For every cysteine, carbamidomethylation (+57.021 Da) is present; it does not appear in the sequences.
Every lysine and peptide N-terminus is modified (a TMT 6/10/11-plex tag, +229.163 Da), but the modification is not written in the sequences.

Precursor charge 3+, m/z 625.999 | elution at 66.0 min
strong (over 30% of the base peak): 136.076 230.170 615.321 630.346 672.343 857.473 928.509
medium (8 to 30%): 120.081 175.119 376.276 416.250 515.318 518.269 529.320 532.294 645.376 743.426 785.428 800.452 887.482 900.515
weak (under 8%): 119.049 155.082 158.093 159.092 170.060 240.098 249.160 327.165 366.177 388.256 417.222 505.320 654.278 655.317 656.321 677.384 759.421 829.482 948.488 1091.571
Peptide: WVDLGGAYIGPTQNR
Confidence: near certain, 99%
Alternative assignments: none
Elemental formula: C82[13C]4H131N22[15N]O24 | Explained intensity: 83% | Cleavages seen: 13 of 14 | Species: Danio rerio | Measured neutral mass: 1874.975 Da | Order not shown by the fragments: Q13-N14
Assigned peaks:
  136.08 imm(Y)
  155.08 int(GP)
  158.09 y1-NH3
  159.09 imm(W)
  175.12 y1
  230.17 cleaved tag
  327.17 int(PTQ)
  388.26 a1
  416.25 b1
  417.22 y3
  515.32 b2
  518.27 y4
  615.32 y5
  630.35 b3
  655.32 y6-NH3
  672.34 y6
  743.43 b4
  785.43 y7
  800.45 b5
  829.48 a6
  857.47 b6
  900.52 a7
  928.51 b7
  948.49 y8
  1091.57 b8

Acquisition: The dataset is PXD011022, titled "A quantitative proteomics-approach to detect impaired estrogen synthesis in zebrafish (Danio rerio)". Sample species: Danio rerio. Recorded for this sample: material: liver; time: 21 days exposure. The protease used was trypsin. Instrument used: Q Exactive.